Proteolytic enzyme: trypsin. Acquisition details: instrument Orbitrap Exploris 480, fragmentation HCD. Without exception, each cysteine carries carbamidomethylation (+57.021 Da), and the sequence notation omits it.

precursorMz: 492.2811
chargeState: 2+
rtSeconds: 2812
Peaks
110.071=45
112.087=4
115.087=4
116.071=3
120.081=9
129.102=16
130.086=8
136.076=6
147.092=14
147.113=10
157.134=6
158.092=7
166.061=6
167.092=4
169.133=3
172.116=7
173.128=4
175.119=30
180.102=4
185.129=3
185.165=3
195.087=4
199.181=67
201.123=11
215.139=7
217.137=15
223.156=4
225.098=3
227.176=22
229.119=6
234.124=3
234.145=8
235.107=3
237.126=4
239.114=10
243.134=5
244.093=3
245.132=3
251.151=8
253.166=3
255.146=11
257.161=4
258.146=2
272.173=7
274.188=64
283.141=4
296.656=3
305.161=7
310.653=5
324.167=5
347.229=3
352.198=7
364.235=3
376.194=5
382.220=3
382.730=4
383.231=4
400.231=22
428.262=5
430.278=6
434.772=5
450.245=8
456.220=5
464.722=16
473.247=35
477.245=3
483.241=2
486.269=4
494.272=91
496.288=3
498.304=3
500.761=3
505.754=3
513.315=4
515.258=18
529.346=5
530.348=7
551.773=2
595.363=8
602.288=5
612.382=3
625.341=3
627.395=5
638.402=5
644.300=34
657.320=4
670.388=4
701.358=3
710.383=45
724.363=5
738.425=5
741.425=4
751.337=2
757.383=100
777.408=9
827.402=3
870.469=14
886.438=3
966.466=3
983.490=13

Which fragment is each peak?
175.119 (y1), 272.173 (y2), 400.231 (y3), 515.258 (y4), 644.300 (y5), 757.383 (y6), 870.469 (y7), 227.176 (b2), 158.092 (y1-NH3), 255.146 (y2-NH3), 382.220 (y3-H2O), 199.181 (a2), 112.087 (imm R-NH3)

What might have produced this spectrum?
IIIEDQPR
Confidence: high, 99%
Apparently also in the isolation window: MIIHPGQVEPSNR/3 at m/z 493.26, with 245.132 (b2), 376.194 (y3), 473.247 (y4), 602.288 (y5), 701.358 (y6), 777.408 (b7), 886.438 (y8), 983.490 (y9)